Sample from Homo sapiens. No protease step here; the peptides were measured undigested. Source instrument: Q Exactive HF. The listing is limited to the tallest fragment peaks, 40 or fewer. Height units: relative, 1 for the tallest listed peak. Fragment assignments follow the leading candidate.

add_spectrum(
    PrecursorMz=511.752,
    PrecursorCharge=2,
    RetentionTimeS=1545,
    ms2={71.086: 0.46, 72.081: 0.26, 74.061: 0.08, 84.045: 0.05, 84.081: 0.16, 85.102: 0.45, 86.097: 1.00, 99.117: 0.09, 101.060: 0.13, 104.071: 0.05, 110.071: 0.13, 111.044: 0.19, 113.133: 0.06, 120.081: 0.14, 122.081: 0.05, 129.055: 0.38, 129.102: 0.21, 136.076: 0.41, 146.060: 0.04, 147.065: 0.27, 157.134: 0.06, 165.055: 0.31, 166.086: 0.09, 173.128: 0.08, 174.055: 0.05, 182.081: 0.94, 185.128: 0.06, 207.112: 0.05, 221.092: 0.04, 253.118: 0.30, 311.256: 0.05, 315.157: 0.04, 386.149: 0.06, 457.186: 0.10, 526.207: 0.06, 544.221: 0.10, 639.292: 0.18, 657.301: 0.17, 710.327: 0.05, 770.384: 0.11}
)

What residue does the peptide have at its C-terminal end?
Tyrosine, symbol Y.

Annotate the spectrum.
{"y1 +Y": 182.081, "y2 +A": 253.118, "b3 +TM[+15.9949]H": 386.149, "b4 +A": 457.186, "b5 +S": 544.221, "b6 +I": 657.301, "b7 +L": 770.384, "b5-H2O": 526.207, "b6-H2O": 639.292, "a1": 74.061, "LA-CO internal": 157.134, "LA internal": 185.128, "immonium L/I": 86.097, "immonium H": 110.071, "immonium Y": 136.076}

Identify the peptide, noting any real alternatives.
TM[+15.9949]HASILAY
Match confidence: almost certain

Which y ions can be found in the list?
y1 and y2.

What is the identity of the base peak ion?
mz=86.097; ion=immonium L/I; description=the immonium ion of leucine or isoleucine

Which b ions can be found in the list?
b3, b4, b5, b6 and b7.